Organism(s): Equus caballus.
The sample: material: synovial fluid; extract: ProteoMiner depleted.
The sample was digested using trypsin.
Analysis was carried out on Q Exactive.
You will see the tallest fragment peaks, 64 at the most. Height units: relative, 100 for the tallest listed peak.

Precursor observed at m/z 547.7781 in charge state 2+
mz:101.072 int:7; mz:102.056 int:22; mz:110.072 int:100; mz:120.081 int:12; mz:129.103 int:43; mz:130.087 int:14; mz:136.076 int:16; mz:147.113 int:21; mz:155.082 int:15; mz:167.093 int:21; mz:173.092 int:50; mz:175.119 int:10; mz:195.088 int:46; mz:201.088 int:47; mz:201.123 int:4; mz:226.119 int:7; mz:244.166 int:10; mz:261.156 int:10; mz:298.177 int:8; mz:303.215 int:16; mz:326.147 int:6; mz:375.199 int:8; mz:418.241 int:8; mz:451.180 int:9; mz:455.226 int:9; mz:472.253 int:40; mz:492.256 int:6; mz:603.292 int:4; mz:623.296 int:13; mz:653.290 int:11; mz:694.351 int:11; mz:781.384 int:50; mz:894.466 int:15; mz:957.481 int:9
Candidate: HGPSLMPGGNK (almost certain, 99%)
Modified residues: none
Molecular formula: C46H75N15O14S
Calculated mass: 1093.5339 Da
Matched intensity: 56%
Bond coverage: 7 of 10
Precursor neutral mass: 1093.542 Da
Residues the ladder does not order: P3-L5
Annotation: 110.072 (immonium H); 195.088 (b_2); 129.103 (y_1-H2O); 472.253 (y_5); 167.093 (a_2); 147.113 (y_1); 155.082 (int(GP)); 130.087 (y_1-NH3); 623.296 (b_6); 261.156 (y_2); 455.226 (y_5-NH3); 957.481 (y_10); 298.177 (int(PSL)); 375.199 (y_4); 326.147 (int(PGGN)); 492.256 (b_5); 603.292 (y_6); 201.123 (int(SL))